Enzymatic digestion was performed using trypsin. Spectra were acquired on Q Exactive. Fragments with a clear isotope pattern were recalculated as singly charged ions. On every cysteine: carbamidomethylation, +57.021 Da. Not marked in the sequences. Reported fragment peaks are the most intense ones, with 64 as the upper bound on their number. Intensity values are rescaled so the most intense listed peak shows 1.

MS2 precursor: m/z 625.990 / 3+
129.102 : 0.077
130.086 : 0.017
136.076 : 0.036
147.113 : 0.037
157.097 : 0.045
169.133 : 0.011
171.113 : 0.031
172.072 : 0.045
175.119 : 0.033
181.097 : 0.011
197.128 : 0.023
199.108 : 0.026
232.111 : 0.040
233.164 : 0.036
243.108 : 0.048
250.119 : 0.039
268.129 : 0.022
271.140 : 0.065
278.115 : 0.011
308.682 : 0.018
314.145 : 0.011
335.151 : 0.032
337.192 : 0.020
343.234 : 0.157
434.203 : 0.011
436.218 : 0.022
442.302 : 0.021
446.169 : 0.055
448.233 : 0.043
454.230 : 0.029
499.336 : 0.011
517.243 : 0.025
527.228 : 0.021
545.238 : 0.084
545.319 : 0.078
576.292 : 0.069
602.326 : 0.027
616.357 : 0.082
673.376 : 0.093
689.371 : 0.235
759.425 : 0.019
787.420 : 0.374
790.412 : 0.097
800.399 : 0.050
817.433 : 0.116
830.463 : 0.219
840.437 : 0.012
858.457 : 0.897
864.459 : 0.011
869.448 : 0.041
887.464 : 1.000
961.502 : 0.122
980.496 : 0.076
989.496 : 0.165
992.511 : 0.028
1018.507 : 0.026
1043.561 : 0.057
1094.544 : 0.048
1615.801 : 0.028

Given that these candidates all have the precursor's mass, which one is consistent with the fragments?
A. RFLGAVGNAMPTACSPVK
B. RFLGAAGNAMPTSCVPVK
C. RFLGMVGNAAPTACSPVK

Final answer: B, RFLGAAGNAMPTSCVPVK. Matching the b and y ions to the spectrum gives 3 for A, 15 for B and 2 for C.

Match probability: 0.99
Fragment matches: 129.102 = y1-H2O | 130.086 = y1-NH3 | 147.113 = y1 | 169.133 = int(VP-CO) | 171.113 = int(LG) | 172.072 = int(GN) | 181.097 = int(PT-H2O) | 197.128 = int(VP) | 199.108 = int(PT) | 243.108 = int(AGN) | 308.682 = b6^2 | 314.145 = int(AAGN) | 337.192 = b7^2 | 343.234 = y3 | 442.302 = y4 | 446.169 = int(PTSC) | 545.238 = int(PTSCV) | 545.319 = b5 | 616.357 = b6 | 673.376 = b7 | 689.371 = y6 | 759.425 = a8 | 787.420 = b8 | 790.412 = y7 | 830.463 = a9 | 858.457 = b9 | 869.448 = y8-H2O | 887.464 = y8 | 961.502 = a10 | 989.496 = b10 | 1018.507 = y9